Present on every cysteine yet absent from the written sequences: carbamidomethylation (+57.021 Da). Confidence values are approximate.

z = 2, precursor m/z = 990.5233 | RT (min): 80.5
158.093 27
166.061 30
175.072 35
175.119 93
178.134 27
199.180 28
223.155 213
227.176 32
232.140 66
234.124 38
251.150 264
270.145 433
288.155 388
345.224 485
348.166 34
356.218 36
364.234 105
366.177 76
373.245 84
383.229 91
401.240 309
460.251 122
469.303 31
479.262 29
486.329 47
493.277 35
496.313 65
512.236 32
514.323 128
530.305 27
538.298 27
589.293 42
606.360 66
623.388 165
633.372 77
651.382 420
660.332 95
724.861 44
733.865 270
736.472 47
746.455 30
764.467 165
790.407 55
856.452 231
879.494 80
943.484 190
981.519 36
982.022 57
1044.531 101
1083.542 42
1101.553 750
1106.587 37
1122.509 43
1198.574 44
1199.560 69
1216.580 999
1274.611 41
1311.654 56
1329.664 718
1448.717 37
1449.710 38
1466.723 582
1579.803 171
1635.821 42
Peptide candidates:
1. SSLLLHIDGTSPVAEDIGR - 0.99
Modified residues: none
Formula: C85H142N24O30
Precursor mass error: -0.2 ppm
Matched intensity: 95%
Backbone bonds with an ion: 16 of 18
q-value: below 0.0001
Precursor neutral mass: 1979.032 Da
Residues the ladder does not order: P12-V13
Interpreted peaks:
y12	1216.58
y11	1101.55
y13	1329.66
y14	1466.72
y3	345.22
b3-H2O	270.15
b6	651.38
b3	288.16
b4	401.24
y14++	733.87
int LH	251.15
y8	856.45
int LH-CO	223.16
y9	943.48
y15	1579.80
a6	623.39
b7	764.47
b5	514.32
y4	460.25
int LLH	364.23
y10	1044.53
y6	660.33
y1	175.12
b4-H2O	383.23
a4	373.25
b8	879.49
b6-H2O	633.37
int HID	366.18
y12-NH3	1199.56
y2	232.14
b5-H2O	496.31
p-H2O++ isotope	982.02
y13-H2O	1311.65
y15++	790.41
a5	486.33
a7	736.47
y14-H2O++	724.86
y12-H2O	1198.57
y5	589.29
y11-H2O	1083.54
b16	1635.82
y14-H2O isotope	1449.71
b11-H2O	1106.59
y14-H2O	1448.72
p-H2O++	981.52
b2	175.07
int LL	227.18
int PVAED	512.24
b7-H2O	746.46
int LHID	479.26
int LL-CO	199.18
y1-NH3	158.09

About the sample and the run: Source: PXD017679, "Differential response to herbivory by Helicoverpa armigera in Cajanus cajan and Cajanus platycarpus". Sample: Cajanus cajan. Experimental condition: material: leaf. Enzyme used for proteolysis: trypsin. Instrument for these spectra: Q Exactive HF.